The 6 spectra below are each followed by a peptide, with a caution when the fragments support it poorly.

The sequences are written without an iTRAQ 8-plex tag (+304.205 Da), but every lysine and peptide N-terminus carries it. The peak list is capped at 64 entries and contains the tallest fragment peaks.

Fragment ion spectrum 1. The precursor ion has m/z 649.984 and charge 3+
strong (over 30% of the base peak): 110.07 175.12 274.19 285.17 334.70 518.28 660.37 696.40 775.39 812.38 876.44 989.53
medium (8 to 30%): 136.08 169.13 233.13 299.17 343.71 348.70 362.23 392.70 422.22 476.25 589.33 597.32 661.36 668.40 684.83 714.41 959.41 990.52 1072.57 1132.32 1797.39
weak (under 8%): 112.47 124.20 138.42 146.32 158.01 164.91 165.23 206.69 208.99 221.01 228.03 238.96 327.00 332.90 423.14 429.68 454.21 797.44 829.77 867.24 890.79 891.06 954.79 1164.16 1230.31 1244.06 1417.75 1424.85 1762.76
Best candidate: GSS(ph)PVM(ox)ITDALSDVR - 85%; GS(ph)SPVM(ox)ITDALSDVR - 15%
Monoisotopic mass: 1946.9327 Da
Protein match: Uncharacterized protein (PHATRDRAFT_25067, B7FR38)
Peaks accounted for, taking the likeliest candidate: 175.12 = y1 | 274.19 = y2 | 362.23 = b1 | 476.25 = y4 | 518.28 = b3-H3PO4 | 589.33 = y5 | 660.37 = y6 | 714.41 = b5-H3PO4 | 775.39 = y7 | 812.38 = b5 | 876.44 = y8 | 959.41 = b6 | 989.53 = y9

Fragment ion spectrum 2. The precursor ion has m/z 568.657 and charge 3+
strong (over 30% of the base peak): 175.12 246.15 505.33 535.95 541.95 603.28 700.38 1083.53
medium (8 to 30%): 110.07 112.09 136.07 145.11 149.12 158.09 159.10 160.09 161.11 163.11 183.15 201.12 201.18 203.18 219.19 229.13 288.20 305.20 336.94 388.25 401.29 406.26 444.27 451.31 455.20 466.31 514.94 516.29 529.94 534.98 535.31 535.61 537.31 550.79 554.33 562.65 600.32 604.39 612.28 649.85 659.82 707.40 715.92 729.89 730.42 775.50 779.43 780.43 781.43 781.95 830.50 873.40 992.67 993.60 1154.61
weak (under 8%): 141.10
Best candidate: TVVPITREEEAR - 90%
Monoisotopic mass: 1702.9521 Da
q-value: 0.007
Protein match: Uncharacterized protein (PTTT1_LOCUS36272, A0A8J9SRT4)
Peaks accounted for: 112.09 = immonium R-NH3 | 158.09 = y1-NH3 | 175.12 = y1 | 229.13 = y2-NH3 | 246.15 = y2 | 406.26 = b1 | 505.33 = b2 | 550.79 = y9^2 | 562.65 = parent-H2O^3 | 600.32 = y10^2 | 604.39 = b3 | 649.85 = y11^2 | 729.89 = b10^2 | 873.40 = y7-NH3 | 1083.53 = y9-NH3

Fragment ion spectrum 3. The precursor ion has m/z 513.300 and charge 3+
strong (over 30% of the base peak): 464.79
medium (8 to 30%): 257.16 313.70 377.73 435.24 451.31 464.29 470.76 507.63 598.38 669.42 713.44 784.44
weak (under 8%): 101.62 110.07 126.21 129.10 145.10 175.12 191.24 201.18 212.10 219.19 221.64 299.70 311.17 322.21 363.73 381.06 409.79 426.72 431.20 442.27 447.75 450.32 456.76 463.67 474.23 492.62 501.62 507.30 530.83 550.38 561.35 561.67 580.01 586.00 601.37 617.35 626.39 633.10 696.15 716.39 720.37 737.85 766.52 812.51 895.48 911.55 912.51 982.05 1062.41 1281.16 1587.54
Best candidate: HALQDAFK - 99%
Monoisotopic mass: 1536.8874 Da
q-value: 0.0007
Protein match: Mitochondrial carrier (PTTT1_LOCUS53234, A0A8J9X8P5)
Peaks accounted for: 110.07 = immonium H | 221.64 = b1^2 | 257.16 = b2^2 | 299.70 = y2^2 | 313.70 = b3^2 | 377.73 = b4^2 | 426.72 = b5-NH3^2 | 435.24 = b5^2 | 442.27 = b1 | 447.75 = y5-H2O^2 | 451.31 = y1 | 456.76 = y5^2 | 470.76 = b6^2 | 507.30 = parent-H2O^3 | 507.63 = parent-NH3^3 | 598.38 = y2 | 626.39 = b3 | 669.42 = y3 | 784.44 = y4 | 895.48 = y5-NH3 | 912.51 = y5

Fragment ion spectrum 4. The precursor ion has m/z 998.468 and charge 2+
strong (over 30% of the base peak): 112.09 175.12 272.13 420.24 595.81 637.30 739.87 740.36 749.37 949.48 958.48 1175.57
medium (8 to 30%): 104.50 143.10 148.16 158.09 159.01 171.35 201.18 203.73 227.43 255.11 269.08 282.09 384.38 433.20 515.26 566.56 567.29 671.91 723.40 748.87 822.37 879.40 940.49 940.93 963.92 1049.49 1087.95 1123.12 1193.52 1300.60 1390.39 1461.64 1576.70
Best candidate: DFRGS(ph)GIGNAFGGSNR - 90%
Monoisotopic mass: 1994.9267 Da
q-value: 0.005
Protein match: MI domain-containing protein (PHATRDRAFT_47943, B7G5G1)
Peaks accounted for: 112.09 = immonium R-NH3 | 158.09 = y1-NH3 | 175.12 = y1 | 272.13 = y2-NH3 | 420.24 = b1 | 595.81 = b9-H3PO4^2 | 637.30 = y6 | 723.40 = b3 | 739.87 = y15-H3PO4^2 | 822.37 = y8 | 879.40 = y9 | 949.48 = parent-H3PO4^2 | 1049.49 = y11 | 1576.70 = y15

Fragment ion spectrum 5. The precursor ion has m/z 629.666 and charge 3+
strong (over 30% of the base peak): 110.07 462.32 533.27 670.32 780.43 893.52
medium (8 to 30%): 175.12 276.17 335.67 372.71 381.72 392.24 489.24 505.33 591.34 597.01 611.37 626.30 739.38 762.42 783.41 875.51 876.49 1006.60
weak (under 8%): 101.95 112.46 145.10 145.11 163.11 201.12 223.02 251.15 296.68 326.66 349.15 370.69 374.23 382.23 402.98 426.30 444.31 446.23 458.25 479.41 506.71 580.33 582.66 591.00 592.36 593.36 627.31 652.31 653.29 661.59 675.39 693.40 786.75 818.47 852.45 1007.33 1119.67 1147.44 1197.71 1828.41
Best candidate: SLSTSLLLHSTS(ph)TR - 75%; SLSTSLLLHST(ph)STR - 10%; SLSTSLLLHS(ph)TSTR - 10%
Protein match: Anthranilate synthase. anthranilate synthetase. chorismate lyase (PHATR_1682, B5Y3P6)
Peaks accounted for, taking the likeliest candidate: 110.07 = immonium H | 175.12 = y1 | 201.12 = int. LS | 251.15 = int. LH | 276.17 = y2 | 335.67 = y6-H3PO4^2 | 392.24 = b1 | 446.23 = y4-H3PO4 | 505.33 = b2 | 533.27 = y5-H3PO4 | 597.01 = parent-H3PO4^3 | 670.32 = y6-H3PO4 | 675.39 = b4-H2O | 693.40 = b4 | 762.42 = b5-H2O | 780.43 = b5 | 783.41 = y7-H3PO4 | 875.51 = b6-H2O | 893.52 = b6 | 1006.60 = b7

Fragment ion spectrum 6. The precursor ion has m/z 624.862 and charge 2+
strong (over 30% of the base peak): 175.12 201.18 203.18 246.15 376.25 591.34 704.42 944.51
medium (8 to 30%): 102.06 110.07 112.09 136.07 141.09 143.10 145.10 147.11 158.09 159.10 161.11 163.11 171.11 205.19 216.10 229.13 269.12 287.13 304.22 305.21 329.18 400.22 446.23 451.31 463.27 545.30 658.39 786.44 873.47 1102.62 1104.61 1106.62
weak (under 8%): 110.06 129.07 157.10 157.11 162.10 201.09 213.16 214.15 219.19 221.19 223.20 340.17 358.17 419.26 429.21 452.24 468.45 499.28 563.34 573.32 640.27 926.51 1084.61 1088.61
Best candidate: ASQIVAEAR - 99%
Monoisotopic mass: 1247.7141 Da
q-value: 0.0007
Protein match: Uncharacterized protein (PTTT1_LOCUS44206, A0A8J9SF91)
Peaks accounted for: 102.06 = immonium E | 112.09 = immonium R-NH3 | 157.11 = y1-H2O | 158.09 = y1-NH3 | 171.11 = int. VA | 175.12 = y1 | 201.09 = int. AE | 213.16 = int. IV | 216.10 = int. SQ | 229.13 = y2-NH3 | 246.15 = y2 | 329.18 = int. SQI | 358.17 = y3-NH3 | 376.25 = b1 | 429.21 = y4-NH3 | 446.23 = y4 | 463.27 = b2 | 545.30 = y5 | 563.34 = a3 | 573.32 = b3-H2O | 591.34 = b3 | 658.39 = y6 | 704.42 = b4 | 786.44 = y7 | 873.47 = y8

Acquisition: The biological source of the sample is Phaeodactylum tricornutum. The proteins had been digested by trypsin. The measurements were made on LTQ Orbitrap Velos.